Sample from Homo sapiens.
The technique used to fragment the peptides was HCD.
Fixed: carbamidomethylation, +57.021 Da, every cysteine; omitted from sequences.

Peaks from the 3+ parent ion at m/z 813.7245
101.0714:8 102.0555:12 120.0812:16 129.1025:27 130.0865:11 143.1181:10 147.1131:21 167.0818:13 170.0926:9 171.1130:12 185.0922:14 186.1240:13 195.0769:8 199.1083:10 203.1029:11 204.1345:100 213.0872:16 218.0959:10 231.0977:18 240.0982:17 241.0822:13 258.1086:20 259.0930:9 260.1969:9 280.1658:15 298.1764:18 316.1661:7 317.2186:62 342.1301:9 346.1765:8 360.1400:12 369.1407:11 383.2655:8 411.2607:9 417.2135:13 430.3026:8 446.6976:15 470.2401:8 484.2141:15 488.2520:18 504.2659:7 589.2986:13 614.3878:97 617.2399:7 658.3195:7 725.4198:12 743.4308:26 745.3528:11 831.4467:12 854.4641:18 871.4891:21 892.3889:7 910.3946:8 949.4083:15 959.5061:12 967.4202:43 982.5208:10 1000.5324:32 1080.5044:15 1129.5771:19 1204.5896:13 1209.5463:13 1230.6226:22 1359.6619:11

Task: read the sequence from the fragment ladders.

Converting the precursor at m/z 813.7245 (3+) to neutral mass gives 2438.152 Da.

y-ion ladder, read starting at the C-terminus, from H2O plus a proton (19.018):
y1 147.1131: +128.0953 = K
y2 204.1345: +57.0214 = G
y3 317.2186: +113.0841 = L/I
y4 430.3026: +113.0840 = L/I
y6 614.3878: +184.0852 = possibly P + S
y7 743.4308: +129.0430 = E
y8 871.4891: +128.0583 = Q
y9 1000.5324: +129.0433 = E
y10 1129.5771: +129.0447 = E
y11 1230.6226: +101.0455 = T
y12 1359.6619: +129.0393 = E
Mass difference, last y ion to MH+: 1079.50 = a gap (residues unknown)

b series, read from the N-terminus, beginning at a proton (1.007):
b2 199.1083: +198.1010 = possibly P + T
b3 346.1765: +147.0682 = F
b4 417.2135: +71.0370 = A
b5 488.2520: +71.0385 = A
b6 589.2986: +101.0466 = T
b? 910.3946: +321.0960 = a gap (residues unknown)
b? 967.4202: +57.0256 = G
b? 1080.5044: +113.0842 = L/I
b? 1209.5463: +129.0419 = E

These singly charged ions give only part of the sequence: (198.1010 Da)FAAT(321.0960 Da)GLETEEQE(184.0852 Da)LLGK. Read L as L or I.

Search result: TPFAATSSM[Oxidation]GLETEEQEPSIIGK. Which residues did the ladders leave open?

198.1010: TP, 198.100 by calculation
321.0960: SSM[Oxidation], 321.099 by calculation
184.0852: PS, 184.085 by calculation
Whole peptide: calculated 2438.152 Da, measured 2438.152.

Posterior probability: 99%
Peak assignments: 101.0714: immonium Q; 102.0555: immonium E; 120.0812: immonium F; 129.1025: y1-H2O+; 130.0865: y1-NH3+; 147.1131: y1+; 167.0818: int(PS-H2O); 171.1130: a2+; 185.0922: int(PS); 186.1240: y2-H2O+; 199.1083: b2+; 203.1029: int(ET-CO); 204.1345: y2+; 213.0872: int(ET-H2O); 231.0977: int(ET); 240.0982: int(EQ-H2O); 241.0822: int(EE-H2O); 258.1086: int(EQ); 259.0930: int(EE); 280.1658: int(PSI-H2O); 298.1764: int(PSI); 316.1661: int(PFA); 317.2186: y3+; 342.1301: int(ETE-H2O); 346.1765: b3+; 360.1400: int(ETE); 411.2607: int(PSII); 417.2135: b4+; 430.3026: y4+; 470.2401: b5-H2O+; 488.2520: b5+; 589.2986: b6+; 614.3878: y6+; 658.3195: b7-H2O+; 725.4198: y7-H2O+; 743.4308: y7+; 745.3528: b8-H2O+; 854.4641: y8-NH3+; 871.4891: y8+; 892.3889: b9-H2O+; 910.3946: b9+; 949.4083: b10-H2O+; 967.4202: b10+; 982.5208: y9-H2O+; 1000.5324: y9+; 1080.5044: b11+; 1129.5771: y10+; 1209.5463: b12+; 1230.6226: y11+; 1359.6619: y12+